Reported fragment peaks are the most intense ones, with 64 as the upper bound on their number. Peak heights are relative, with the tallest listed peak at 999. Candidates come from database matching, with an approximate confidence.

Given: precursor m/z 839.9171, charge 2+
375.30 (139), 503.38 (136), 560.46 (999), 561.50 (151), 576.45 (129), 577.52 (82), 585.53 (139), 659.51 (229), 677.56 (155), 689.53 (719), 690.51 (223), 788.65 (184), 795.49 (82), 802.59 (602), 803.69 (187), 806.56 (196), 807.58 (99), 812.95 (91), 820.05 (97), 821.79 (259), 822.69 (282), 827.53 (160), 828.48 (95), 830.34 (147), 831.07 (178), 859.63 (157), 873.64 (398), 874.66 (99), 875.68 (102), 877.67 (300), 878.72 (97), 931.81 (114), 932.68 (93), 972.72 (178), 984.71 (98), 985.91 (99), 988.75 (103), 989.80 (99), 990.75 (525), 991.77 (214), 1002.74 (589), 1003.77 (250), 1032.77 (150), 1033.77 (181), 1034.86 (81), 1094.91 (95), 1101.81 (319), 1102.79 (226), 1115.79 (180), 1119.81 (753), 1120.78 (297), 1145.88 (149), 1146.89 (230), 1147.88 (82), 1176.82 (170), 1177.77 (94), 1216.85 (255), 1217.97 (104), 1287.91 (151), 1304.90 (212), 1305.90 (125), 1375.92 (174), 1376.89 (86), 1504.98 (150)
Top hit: DYLATLEALEGQAER
Conf.: 0.99
Modified residues: none | Chemical formula: C72H115N19O27 | Calculated mass: 1677.8210 Da | Matched intensity: 77% | Bond coverage: 12 of 14 | Protein: La protein 1 (SELMODRAFT_168828, D8R7Q6) | Species: Selaginella moellendorffii | Measured neutral mass: 1677.820 Da | Order not fixed by the main ion series: D1-L3
Peaks accounted for:
ion	m/z
y3+	375.30
y4+	503.38
y5+	560.46
y5+ isotope	561.50
b6-H2O+	659.51
b6+	677.56
y6+	689.53
y6+ isotope	690.51
b7-H2O+	788.65
y7+	802.59
y7+ isotope	803.69
b7+	806.56
b7+ isotope	807.58
p-H2O++	831.07
b8-H2O+	859.63
y8+	873.64
y8+ isotope	874.66
b8+	877.67
b8+ isotope	878.72
b9-H2O+	972.72
y9-H2O+	984.71
b9+	990.75
b9+ isotope	991.77
y9+	1002.74
y9+ isotope	1003.77
b10-H2O+	1101.81
b10-H2O+ isotope	1102.79
y10+	1115.79
b10+	1119.81
b10+ isotope	1120.78
b11+	1176.82
b11+ isotope	1177.77
y11+	1216.85
y11+ isotope	1217.97
y12+	1287.91
b12+	1304.90
b12+ isotope	1305.90
b13+	1375.92
b13+ isotope	1376.89
b14+	1504.98

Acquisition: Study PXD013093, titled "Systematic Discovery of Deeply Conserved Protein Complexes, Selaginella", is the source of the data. Origin (species): Selaginella moellendorffii. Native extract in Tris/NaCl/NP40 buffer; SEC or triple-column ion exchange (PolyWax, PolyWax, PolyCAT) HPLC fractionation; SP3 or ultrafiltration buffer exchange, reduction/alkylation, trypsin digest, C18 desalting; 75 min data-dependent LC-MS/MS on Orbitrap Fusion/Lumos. Sample conditions: run type: fraction series; material: green tissue; extract: native protein extract, size exclusion chromatography; fraction: SEC fraction 20. Proteins were cut into peptides with trypsin. Acquisition was done on Orbitrap Fusion Lumos. Fragments were measured at unit resolution, so match them within 0.5 m/z.